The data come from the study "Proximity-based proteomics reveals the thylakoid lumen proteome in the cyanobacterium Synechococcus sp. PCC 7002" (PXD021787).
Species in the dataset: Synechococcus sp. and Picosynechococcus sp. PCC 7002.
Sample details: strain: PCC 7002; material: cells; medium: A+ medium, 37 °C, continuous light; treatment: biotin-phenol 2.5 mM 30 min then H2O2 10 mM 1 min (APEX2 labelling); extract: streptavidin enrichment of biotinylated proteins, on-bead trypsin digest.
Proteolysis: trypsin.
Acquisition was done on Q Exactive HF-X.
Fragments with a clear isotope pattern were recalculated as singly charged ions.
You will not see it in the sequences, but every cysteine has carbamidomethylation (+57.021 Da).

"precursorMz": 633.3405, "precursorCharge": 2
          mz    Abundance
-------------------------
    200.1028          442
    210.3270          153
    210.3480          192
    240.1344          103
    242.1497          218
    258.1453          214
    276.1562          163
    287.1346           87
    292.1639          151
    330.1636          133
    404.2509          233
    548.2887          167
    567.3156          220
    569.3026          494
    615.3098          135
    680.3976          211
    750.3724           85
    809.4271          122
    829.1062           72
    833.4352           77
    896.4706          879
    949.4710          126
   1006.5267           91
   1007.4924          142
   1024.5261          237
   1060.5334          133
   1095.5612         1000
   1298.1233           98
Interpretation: AVAQSELYKEK
P(correct): 99%
Mods: none
Chemical formula: C56H92N14O19
Theoretical neutral mass: 1264.6663 Da
Precursor mass error: +0.1 ppm
Matched intensity: 74%
Bonds covered: 8 of 10
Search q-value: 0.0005
Residues the ladder does not order: A1-V2, E10-K11
Fragment matches: 276.1562 [y2], 404.2509 [y3], 567.3156 [y4], 680.3976 [y5], 809.4271 [y6], 896.4706 [y7], 1024.5261 [y8], 1095.5612 [y9], 548.2887 [y9 2+], 242.1497 [b3], 258.1453 [y2-H2O], 1006.5267 [y8-H2O], 1007.4924 [y8-NH3], 200.1028 [internal AQ], 287.1346 [internal AQS], 292.1639 [internal YK], 330.1636 [internal SEL]